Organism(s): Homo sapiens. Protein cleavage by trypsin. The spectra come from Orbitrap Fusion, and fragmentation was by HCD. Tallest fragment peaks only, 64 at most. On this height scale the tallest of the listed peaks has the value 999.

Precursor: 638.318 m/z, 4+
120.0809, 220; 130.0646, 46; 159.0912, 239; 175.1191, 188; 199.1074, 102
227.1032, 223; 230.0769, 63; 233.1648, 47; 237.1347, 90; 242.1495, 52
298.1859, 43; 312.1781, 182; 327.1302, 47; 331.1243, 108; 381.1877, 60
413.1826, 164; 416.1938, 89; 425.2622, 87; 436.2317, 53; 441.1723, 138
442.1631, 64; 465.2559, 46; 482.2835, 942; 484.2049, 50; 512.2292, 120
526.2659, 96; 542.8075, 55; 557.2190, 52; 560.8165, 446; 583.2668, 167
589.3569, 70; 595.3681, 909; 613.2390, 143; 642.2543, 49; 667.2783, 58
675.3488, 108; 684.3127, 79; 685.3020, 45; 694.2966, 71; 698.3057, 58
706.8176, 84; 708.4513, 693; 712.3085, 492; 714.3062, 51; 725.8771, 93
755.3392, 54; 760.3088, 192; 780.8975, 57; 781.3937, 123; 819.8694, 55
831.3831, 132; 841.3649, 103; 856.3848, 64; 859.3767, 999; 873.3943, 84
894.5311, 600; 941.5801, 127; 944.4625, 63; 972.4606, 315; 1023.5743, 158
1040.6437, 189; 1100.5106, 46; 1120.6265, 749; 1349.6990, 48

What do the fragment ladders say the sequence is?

A precursor at m/z 638.318 with charge 4+ means a neutral mass of 2549.243 Da.

Reading the y ions from the C-terminus, with water plus a proton (19.018) as the start:
y1 175.1191: +156.1013 = R
y2 312.1781: +137.0590 = H
y3 425.2622: +113.0841 = L/I
y4 482.2835: +57.0213 = G
y5 595.3681: +113.0846 = L/I
y6 708.4513: +113.0832 = L/I
y7 894.5311: +186.0798 = W
y8 1023.5743: +129.0432 = E
y9 1120.6265: +97.0522 = P
y? 1349.6990: +229.0725 = a gap that may be D + N (this step gives no order)
Gap between the last y ion and the whole peptide (MH+): 1200.55 = unidentified residues

Take a proton (1.007) as the start and read the b series from the N-terminus:
b? 381.1877: +380.1804 = unidentified residues
b? 512.2292: +131.0415 = M
b? 583.2668: +71.0376 = A
b? 712.3085: +129.0417 = E
b? 859.3767: +147.0682 = F
b? 972.4606: +113.0839 = L/I
b? 1100.5106: +128.0500 = Q

The complement of y 1349.6990 lies 101.05 from b 1100.5106: T

Result: (380.1804 Da)MAEFLQT(229.0725 Da)PEWLLGLHR, incomplete where a mass is shown. Read L as L or I.

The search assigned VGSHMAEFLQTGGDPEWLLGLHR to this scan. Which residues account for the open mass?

380.1804 = VGSH (calculated 380.181)
229.0725 = GGD (calculated 229.070)
Whole peptide: calculated 2549.249 Da, measured 2549.243.

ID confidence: 99%
Ion assignments: y1 +R (175.1191), y2 +H (312.1781), y3 +L (425.2622), y4 +G (482.2835), y5 +L (595.3681), y5 2+ (298.1859), y6 +L (708.4513), y7 +W (894.5311), y8 +E (1023.5743), y9 +P (1120.6265), y9 2+ (560.8165), y12 +GGD (1349.6990), y12 2+ (675.3488), y13 2+ +T (725.8771), b4 (381.1877), b5 +M (512.2292), b6 +A (583.2668), b7 +E (712.3085), b8 +F (859.3767), b9 +L (972.4606), b10 +Q (1100.5106), y4-NH3 (465.2559), y14-H2O 2+ (780.8975), y14-NH3 2+ (781.3937), b7-H2O (694.2966), b8-H2O (841.3649), b14-H2O 2+ (706.8176), b15-H2O 2+ (755.3392), b16-H2O 2+ (819.8694), a7 (684.3127), a8 (831.3831), a9 (944.4625), int. PE-CO (199.1074), int. PE (227.1032), int. GGD (230.0769), int. LQ (242.1495), int. GGDP (327.1302), int. TGGD (331.1243), int. PEW (413.1826), int. PEWL (526.2659), Imm-F (120.0809), Imm-W (159.0912)